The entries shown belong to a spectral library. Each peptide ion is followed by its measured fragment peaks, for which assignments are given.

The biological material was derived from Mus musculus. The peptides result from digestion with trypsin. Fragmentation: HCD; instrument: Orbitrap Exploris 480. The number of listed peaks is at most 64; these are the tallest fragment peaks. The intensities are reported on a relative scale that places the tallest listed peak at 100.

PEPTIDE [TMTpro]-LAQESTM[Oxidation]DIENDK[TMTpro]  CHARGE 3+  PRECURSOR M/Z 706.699
-----
(1196.57, 17) b8
(1133.58, 14)
(1132.58, 9) b8-CH4SO
(1037.54, 7) y6
(934.51, 16) b6
(922.51, 7) y5
(916.50, 19) b6-H2O
(898.49, 5)
(833.47, 41) b5
(820.40, 11)
(815.45, 21) b5-H2O
(809.43, 66) y4
(805.47, 11) a5
(792.41, 12) y4-NH3
(791.42, 15) y4-H2O
(746.43, 93) b4
(729.41, 6) b4-NH3
(718.44, 18) a4
(680.39, 58) y3
(663.36, 8) y3-NH3
(617.39, 100) b3
(589.40, 11) a3
(581.28, 5)
(576.33, 5)
(566.34, 41) y2
(558.28, 5)
(506.36, 14)
(489.33, 80) b2
(458.75, 10)
(451.32, 67) y1
(451.15, 11) internal STM[Oxidation]D
(449.75, 15)
(440.75, 6)
(418.30, 87) b1
(415.13, 15)
(408.23, 9)
(390.30, 15) a1
(388.29, 22)
(376.15, 7) internal M[Oxidation]DI
(374.10, 4)
(373.72, 26)
(364.12, 26) internal TM[Oxidation]D
(309.20, 10)
(305.21, 38) intact tag
(300.12, 8)
(300.10, 6)
(282.11, 10)
(263.07, 42) internal M[Oxidation]D
(258.11, 5) internal QE
(254.11, 5)
(249.09, 6) internal TM[Oxidation]
(245.06, 5)
(243.13, 5) internal IE
(235.07, 6) internal M[Oxidation]D-CO
(232.18, 5)
(230.17, 19)
(226.63, 85)
(217.06, 9)
(214.05, 6)
(201.12, 22)
(199.07, 17)
(181.06, 8)
(171.08, 10)
(153.07, 11)
-----
Conf.: 0.99